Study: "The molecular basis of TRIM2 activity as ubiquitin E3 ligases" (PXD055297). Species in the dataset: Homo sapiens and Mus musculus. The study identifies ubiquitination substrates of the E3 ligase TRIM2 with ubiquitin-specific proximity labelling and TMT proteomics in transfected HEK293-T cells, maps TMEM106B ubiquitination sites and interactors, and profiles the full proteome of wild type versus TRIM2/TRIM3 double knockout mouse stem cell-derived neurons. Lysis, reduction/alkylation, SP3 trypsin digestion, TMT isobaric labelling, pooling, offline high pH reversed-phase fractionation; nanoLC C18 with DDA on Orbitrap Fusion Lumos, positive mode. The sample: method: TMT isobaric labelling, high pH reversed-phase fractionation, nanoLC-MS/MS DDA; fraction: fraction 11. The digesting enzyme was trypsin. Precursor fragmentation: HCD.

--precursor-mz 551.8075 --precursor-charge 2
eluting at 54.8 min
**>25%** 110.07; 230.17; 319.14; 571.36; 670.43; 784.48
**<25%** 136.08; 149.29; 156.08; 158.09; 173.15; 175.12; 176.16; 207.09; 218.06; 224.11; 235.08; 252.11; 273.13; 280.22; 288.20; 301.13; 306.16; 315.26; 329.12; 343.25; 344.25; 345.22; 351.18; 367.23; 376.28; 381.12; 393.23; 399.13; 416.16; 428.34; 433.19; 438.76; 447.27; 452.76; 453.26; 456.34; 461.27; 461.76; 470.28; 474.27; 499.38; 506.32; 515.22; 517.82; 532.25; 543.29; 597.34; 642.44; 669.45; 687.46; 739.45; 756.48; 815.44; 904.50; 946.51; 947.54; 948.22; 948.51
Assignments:
110.07  immonium H
136.08  immonium Y
224.11  NH-CO internal
230.17  intact tag
252.11  NH internal
301.13  y2-H2O
315.26  a1
319.14  y2
343.25  b1
351.18  VNH internal
416.16  y3-NH3
428.34  a2
433.19  y3
452.76  b6-NH3 2+
456.34  b2
461.27  b6 2+
515.22  y4-NH3
532.25  y4
543.29  parent-NH3 2+
571.36  b3
642.44  a4
670.43  b4
756.48  a5
784.48  b5
904.50  b6-NH3
Peptide candidates:
#1 (+229.16)-LIDVNHY (0.99)
Modifications: a TMT 6/10/11-plex tag on the N-terminus
Formula: C48[13C]4H80N11[15N]O14
Precursor mass error: -1.5 ppm
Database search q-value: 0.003
Cleavage: one end was not made by the enzyme
Order taken from the database: none